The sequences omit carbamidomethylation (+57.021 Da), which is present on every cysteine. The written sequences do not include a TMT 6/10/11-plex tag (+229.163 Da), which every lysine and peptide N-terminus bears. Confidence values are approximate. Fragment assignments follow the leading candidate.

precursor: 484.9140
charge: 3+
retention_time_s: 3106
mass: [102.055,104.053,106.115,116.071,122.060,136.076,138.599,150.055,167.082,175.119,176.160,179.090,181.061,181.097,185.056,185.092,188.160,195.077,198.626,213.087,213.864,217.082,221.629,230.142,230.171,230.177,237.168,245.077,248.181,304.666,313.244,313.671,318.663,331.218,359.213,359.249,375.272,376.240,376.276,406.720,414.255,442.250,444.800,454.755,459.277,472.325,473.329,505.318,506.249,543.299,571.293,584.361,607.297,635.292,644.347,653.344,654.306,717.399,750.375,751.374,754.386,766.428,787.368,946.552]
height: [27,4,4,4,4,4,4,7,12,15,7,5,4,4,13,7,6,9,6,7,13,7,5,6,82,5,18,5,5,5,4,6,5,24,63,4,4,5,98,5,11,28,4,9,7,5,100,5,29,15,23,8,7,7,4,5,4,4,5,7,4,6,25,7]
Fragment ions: 376.28 (y1 +K); 473.33 (y2 +P); 237.17 (y2²⁺); 717.40 (y4 +DE); 359.21 (b1 +E); 506.25 (b2 +M(+15.99)); 635.29 (b3 +E); 359.25 (y1-NH3); 584.36 (y3-H2O); 442.25 (b2-CH4SO); 571.29 (b3-CH4SO); 787.37 (b5-CH4SO); 331.22 (a1); 607.30 (a3); 217.08 (internal TD); 245.08 (internal DE); 102.06 (immonium E); 104.05 (immonium M); 230.17 (intact tag)
Leading candidate: EM(+15.99)ETDEPK
Probability: 0.99
Error: -1.2 ppm
Intensity explained: 66%
Cleavages seen: 6 of 7
Protein's organism: Drosophila melanogaster
Neutral mass: 1451.720 Da

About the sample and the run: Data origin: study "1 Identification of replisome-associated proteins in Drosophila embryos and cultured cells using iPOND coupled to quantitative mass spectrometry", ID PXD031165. The biological source of the sample is Drosophila melanogaster. Recorded for this sample: material: whole embryos; time: 3-5 h after egg laying (post-MZT); extract: iPOND streptavidin pull-down of EdU-labelled nascent chromatin; multiplexed conditions: EdU pulse and thymidine chase replicates. Proteolysis: trypsin. Spectra were acquired by HCD fragmentation.